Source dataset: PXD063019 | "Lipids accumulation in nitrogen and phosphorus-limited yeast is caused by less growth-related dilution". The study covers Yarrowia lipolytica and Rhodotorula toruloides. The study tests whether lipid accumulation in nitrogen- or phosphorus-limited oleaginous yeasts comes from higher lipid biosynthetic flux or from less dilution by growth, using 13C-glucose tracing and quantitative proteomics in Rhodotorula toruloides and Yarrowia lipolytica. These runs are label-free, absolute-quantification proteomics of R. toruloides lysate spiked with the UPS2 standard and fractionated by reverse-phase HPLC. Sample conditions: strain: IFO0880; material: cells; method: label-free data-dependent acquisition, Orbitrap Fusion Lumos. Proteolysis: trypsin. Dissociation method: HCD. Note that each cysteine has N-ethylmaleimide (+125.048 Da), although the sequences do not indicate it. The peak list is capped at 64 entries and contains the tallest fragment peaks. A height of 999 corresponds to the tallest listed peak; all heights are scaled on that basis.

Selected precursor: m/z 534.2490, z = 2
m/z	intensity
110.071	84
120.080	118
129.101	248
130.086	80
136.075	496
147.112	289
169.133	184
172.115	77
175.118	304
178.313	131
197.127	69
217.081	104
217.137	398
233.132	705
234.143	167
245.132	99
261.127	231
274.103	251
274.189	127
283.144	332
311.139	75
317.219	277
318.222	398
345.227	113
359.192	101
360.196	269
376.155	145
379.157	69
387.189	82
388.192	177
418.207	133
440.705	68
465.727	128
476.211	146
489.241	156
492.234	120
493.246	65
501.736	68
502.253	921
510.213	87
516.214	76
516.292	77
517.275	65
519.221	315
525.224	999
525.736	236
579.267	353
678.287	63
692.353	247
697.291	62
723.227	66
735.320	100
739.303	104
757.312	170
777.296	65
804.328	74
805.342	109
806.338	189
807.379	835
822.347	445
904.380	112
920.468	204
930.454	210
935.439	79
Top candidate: M[Oxidation]LDLSEESK, confident
Chemical formula: C43H74N10O19S | Monoisotopic mass: 1066.4852 Da | Observed mass: 1066.483 Da | Cleavage: one end was not made by the enzyme | Order not fixed by the main ion series: none
Peak annotations: {"129.101": "y1-H2O", "130.086": "y1-NH3", "147.112": "y1", "233.132": "a2", "234.143": "y2", "261.127": "b2", "376.155": "b3", "489.241": "b4", "492.234": "y4", "502.253": "precursor-CH4SO++", "525.736": "precursor-NH3++", "579.267": "y5", "692.353": "y6", "807.379": "y7", "920.468": "y8"}